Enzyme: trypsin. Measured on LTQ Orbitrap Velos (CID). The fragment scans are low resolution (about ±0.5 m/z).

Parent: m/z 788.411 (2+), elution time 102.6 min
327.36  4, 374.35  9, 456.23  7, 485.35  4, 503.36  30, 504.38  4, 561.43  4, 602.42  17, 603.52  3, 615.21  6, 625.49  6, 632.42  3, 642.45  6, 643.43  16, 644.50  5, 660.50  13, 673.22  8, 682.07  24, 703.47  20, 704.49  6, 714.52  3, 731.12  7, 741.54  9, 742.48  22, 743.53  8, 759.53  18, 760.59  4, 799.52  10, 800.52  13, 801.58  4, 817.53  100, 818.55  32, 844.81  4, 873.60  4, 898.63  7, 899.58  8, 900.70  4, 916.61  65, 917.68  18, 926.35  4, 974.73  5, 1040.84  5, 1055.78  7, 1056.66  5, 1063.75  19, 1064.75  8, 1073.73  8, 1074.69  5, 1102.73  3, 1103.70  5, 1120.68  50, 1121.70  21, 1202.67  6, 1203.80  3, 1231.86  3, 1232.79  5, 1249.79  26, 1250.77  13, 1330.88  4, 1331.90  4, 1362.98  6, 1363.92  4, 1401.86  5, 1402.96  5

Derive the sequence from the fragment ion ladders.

Taking the precursor at m/z 788.411 with its charge of 2+, we get a neutral mass of 1574.807 Da.

Reading from the C-terminal end, the y series starts at water plus a proton (19.018):
y ion 374.35: +355.33 = residues left unassigned
y ion 503.36: +129.01 = E
y ion 602.42: +99.06 = V
y ion 703.47: +101.05 = T
y ion 817.53: +114.06 = N
y ion 916.61: +99.08 = V
y ion 1063.75: +147.14 = F
y ion 1120.68: +56.93 = G
y ion 1249.79: +129.11 = E
Intact peptide (MH+) less the final y ion: 326.02 = maybe Y + Y

b fragments, read from the N-terminus, starting with one proton (1.007):
b ion 327.36: +326.35 = maybe Y + Y
b ion 456.23: +128.87 = E
b ion 660.50: +204.27 = possibly C + T, or F + G, or G + M(+15.99) (order not shown)
b ion 759.53: +99.03 = V
b ion 873.60: +114.07 = N
b ion 974.73: +101.13 = T
b ion 1073.73: +99.00 = V
b ion 1202.67: +128.94 = E
b ion 1330.88: +128.21 = K/Q
b ion 1401.86: +70.98 = A
How far from the last b ion to MH+ minus water? 155.94 = R

Sequence with mass gaps: [gap 326.35]EGFVNTVE(K/Q)AR.

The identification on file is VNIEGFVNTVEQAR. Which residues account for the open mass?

- VNI: calculated 326.195, observed 326.35
Total: 1574.805 Da calculated, 1574.807 Da from the precursor.

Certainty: 99%
Fragment ions: 327.36 -> b3, 374.35 -> y3, 456.23 -> b4, 503.36 -> y4, 504.38 -> y4 M+1, 602.42 -> y5, 603.52 -> y5 M+1, 625.49 -> y11^2, 632.42 -> a6, 642.45 -> b6-H2O, 643.43 -> b6-NH3, 644.50 -> b6-NH3 M+1, 660.50 -> b6, 682.07 -> y12^2, 703.47 -> y6, 704.49 -> y6 M+1, 741.54 -> b7-H2O, 742.48 -> b7-NH3, 743.53 -> b7-NH3 M+1, 759.53 -> b7, 760.59 -> b7 M+1, 799.52 -> y7-H2O, 800.52 -> y7-NH3, 801.58 -> y7-NH3 M+1, 817.53 -> y7, 818.55 -> y7 M+1, 873.60 -> b8, 898.63 -> y8-H2O, 899.58 -> y8-NH3, 900.70 -> y8-NH3 M+1, 916.61 -> y8, 917.68 -> y8 M+1, 974.73 -> b9, 1055.78 -> b10-H2O, 1063.75 -> y9, 1064.75 -> y9 M+1, 1073.73 -> b10, 1074.69 -> b10 M+1, 1102.73 -> y10-H2O, 1103.70 -> y10-NH3, 1120.68 -> y10, 1121.70 -> y10 M+1, 1202.67 -> b11, 1203.80 -> b11 M+1, 1232.79 -> y11-NH3, 1249.79 -> y11, 1250.77 -> y11 M+1, 1330.88 -> b12, 1331.90 -> b12 M+1, 1401.86 -> b13, 1402.96 -> b13 M+1